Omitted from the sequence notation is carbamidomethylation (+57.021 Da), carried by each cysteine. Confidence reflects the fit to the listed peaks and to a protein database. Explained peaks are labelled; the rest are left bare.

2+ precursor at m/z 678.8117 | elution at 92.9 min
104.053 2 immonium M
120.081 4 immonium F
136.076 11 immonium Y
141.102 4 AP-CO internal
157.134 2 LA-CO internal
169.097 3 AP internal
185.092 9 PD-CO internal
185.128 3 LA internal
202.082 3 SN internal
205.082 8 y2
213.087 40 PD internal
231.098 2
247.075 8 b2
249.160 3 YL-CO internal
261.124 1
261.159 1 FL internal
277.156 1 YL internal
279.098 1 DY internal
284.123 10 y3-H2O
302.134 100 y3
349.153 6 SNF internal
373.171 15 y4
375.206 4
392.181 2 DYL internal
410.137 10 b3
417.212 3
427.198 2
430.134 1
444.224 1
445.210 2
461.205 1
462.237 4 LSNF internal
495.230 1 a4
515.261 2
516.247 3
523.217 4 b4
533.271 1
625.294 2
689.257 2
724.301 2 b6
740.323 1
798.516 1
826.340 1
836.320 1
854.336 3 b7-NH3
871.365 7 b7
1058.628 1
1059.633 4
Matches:
1) MDYLSNFLAPDA: very high
PTMs: none | Chemical formula: C61H89N13O20S | Mass error: +1.5 ppm | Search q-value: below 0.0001 | Measured neutral mass: 1355.609 Da

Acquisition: This sample is of Sordaria macrospora origin. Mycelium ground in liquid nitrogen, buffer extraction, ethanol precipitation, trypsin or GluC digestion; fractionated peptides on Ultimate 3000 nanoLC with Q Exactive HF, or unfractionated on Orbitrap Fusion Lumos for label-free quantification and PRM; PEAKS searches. Experimental condition: strain: R19027 (wild type); genotype: wild type; genome: PRJNA391581; material: mycelium; time: 7 days; medium: BMM liquid medium; method: trypsin digestion, pH 8. The sample was digested using trypsin.